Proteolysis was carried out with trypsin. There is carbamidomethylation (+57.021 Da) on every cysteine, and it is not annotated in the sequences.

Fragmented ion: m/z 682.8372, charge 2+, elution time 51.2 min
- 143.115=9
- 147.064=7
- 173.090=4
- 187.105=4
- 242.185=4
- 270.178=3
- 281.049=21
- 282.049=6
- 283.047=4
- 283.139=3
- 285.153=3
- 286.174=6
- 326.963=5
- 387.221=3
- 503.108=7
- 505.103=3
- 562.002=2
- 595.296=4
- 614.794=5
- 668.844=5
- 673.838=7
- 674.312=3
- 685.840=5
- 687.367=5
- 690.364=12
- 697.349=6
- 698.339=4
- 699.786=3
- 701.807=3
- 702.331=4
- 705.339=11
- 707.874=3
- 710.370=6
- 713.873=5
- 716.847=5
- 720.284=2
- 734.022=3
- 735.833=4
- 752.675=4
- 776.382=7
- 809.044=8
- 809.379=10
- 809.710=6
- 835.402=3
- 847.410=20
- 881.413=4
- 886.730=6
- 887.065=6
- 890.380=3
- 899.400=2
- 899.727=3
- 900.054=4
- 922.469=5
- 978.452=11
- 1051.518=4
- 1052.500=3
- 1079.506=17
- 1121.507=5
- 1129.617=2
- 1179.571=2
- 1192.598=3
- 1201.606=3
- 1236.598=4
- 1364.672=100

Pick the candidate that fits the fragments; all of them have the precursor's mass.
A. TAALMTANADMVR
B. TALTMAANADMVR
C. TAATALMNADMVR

Choice B (TALTMAANADMVR).

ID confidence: 0.99
Peak annotations: 705.339 [y6]; 776.382 [y7 +A]; 847.410 [y8 +A]; 978.452 [y9 +M]; 1079.506 [y10 +T]; 1192.598 [y11 +L]; 173.090 [b2 +TA]; 286.174 [b3 +L]; 387.221 [b4 +T]; 673.838 [prec-H2O++]; 674.312 [prec-NH3++]; 1364.672 [prec]